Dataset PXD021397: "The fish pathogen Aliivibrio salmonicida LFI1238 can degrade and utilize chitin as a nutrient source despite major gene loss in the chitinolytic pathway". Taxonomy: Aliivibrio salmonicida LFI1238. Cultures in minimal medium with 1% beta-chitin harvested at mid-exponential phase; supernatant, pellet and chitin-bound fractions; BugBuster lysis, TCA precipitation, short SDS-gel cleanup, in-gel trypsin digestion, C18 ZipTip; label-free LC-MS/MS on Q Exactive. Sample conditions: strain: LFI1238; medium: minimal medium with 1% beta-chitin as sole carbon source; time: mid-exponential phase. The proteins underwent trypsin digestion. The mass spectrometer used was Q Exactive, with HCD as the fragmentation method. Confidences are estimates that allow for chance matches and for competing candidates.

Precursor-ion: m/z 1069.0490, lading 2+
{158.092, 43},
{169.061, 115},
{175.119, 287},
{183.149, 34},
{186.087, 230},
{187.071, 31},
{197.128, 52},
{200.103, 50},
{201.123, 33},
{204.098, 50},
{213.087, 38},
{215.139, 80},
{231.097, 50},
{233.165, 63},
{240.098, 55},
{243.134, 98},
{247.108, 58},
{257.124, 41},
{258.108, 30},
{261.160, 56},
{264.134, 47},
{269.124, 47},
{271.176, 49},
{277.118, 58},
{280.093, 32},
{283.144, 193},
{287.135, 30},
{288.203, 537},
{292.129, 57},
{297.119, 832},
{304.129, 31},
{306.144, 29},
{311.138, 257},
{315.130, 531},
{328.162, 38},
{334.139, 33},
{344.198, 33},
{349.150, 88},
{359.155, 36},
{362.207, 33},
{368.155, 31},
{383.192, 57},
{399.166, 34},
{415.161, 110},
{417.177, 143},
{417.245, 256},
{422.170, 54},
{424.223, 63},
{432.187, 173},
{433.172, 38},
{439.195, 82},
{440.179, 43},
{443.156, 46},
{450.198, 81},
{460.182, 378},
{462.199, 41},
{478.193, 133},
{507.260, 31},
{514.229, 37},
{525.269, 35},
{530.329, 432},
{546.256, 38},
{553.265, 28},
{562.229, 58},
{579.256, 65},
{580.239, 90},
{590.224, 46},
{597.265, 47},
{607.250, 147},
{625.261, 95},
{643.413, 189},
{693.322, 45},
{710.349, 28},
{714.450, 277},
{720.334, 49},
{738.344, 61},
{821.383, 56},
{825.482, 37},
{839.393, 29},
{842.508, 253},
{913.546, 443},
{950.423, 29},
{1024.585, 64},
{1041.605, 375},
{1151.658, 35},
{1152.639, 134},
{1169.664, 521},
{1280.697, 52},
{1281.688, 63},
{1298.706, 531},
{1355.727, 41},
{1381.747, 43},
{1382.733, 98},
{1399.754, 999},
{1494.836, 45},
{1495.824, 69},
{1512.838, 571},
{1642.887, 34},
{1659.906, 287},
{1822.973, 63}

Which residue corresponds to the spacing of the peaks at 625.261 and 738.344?
Taking the difference yields 113.083, in agreement with leucine or isoleucine (L/I), residue mass 113.084.

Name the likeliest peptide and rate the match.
{"EGQYFLTEQQAQAILELR": "99%"}

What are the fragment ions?
y1 = 175.119, y2 = 288.203, y3 = 417.245, y4 = 530.329, y5 = 643.413, y6 = 714.450, y7 = 842.508, y8 = 913.546, y9 = 1041.605, y10 = 1169.664, y11 = 1298.706, y12 = 1399.754, y13 = 1512.838, y14 = 1659.906, y15 = 1822.973, b2 = 187.071, b3 = 315.130, b4 = 478.193, b5 = 625.261, b6 = 738.344, b7 = 839.393, y1-NH3 = 158.092, y2-NH3 = 271.176, y7-NH3 = 825.482, y9-NH3 = 1024.585, y10-H2O = 1151.658, y10-NH3 = 1152.639, y11-H2O = 1280.697, y11-NH3 = 1281.688, y12-H2O = 1381.747, y12-NH3 = 1382.733, y13-H2O = 1494.836, y13-NH3 = 1495.824, y14-NH3 = 1642.887, b2-H2O = 169.061, b3-H2O = 297.119, b4-H2O = 460.182, b5-H2O = 607.250, b6-H2O = 720.334, b7-H2O = 821.383, b8-H2O = 950.423, a3 = 287.135, a4 = 450.198, a5 = 597.265, a6 = 710.349, GQ internal = 186.087, LT-H2O internal = 197.128, QA internal = 200.103, TE-H2O internal = 213.087, LT internal = 215.139, TE internal = 231.097, FL-CO internal = 233.165, EQ-H2O internal = 240.098, LE internal = 243.134, QQ internal = 257.124, EQ internal = 258.108, FL internal = 261.160, QY-CO internal = 264.134, YF-CO internal = 283.144, QY internal = 292.129, YF internal = 311.138, QQA internal = 328.162, FLT-H2O internal = 344.198, GQY internal = 349.150, TEQ internal = 359.155, FLT internal = 362.207, YFL internal = 424.223, QYF internal = 439.195, YFLT internal = 525.269

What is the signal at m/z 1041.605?
m/z 1041.605 is y9: the last 9 residues (QAQAILELR), charge 1+.

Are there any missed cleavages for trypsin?
Count: 0.

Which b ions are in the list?
b2, b3, b4, b5, b6 and b7.